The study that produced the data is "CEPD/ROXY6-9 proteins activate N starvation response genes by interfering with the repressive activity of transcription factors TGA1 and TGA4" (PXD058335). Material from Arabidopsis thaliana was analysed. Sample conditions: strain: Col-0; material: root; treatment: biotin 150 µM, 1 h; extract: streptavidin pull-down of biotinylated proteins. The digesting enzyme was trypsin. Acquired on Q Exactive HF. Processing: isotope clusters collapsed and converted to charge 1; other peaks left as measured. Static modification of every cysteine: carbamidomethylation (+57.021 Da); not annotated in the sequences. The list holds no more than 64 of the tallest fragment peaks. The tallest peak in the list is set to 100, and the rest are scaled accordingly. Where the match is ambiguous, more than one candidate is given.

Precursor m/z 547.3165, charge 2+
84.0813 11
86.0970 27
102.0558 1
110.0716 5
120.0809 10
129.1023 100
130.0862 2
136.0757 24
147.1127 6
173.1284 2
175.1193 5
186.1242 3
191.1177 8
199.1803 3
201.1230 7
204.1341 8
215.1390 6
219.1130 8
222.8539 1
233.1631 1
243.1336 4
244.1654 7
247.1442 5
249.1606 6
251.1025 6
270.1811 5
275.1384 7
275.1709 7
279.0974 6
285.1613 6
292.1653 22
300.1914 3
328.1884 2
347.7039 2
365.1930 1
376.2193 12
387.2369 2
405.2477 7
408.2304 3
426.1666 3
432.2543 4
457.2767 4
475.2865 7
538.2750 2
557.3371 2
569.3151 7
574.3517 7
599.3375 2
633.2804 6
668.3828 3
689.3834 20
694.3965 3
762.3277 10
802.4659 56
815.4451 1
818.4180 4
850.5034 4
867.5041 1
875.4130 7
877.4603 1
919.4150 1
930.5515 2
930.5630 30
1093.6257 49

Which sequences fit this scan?
YKLDVVTAGK
Estimated probability: 0.99

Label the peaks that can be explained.
Imm-K-17: 84.0813
Imm-L/I: 86.0970
y1-18: 129.1023
y1-17: 130.0862
Imm-Y: 136.0757
y1: 147.1127
VT-28 internal: 173.1284
y2-18: 186.1242
VT internal: 201.1230
y2: 204.1341
b2-17: 275.1384
y3: 275.1709
b2: 292.1653
VVT internal: 300.1914
LDV internal: 328.1884
y4: 376.2193
b3-18: 387.2369
b3: 405.2477
y5-18: 457.2767
y5: 475.2865
y6: 574.3517
y7: 689.3834
y8: 802.4659
y9: 930.5630
p: 1093.6257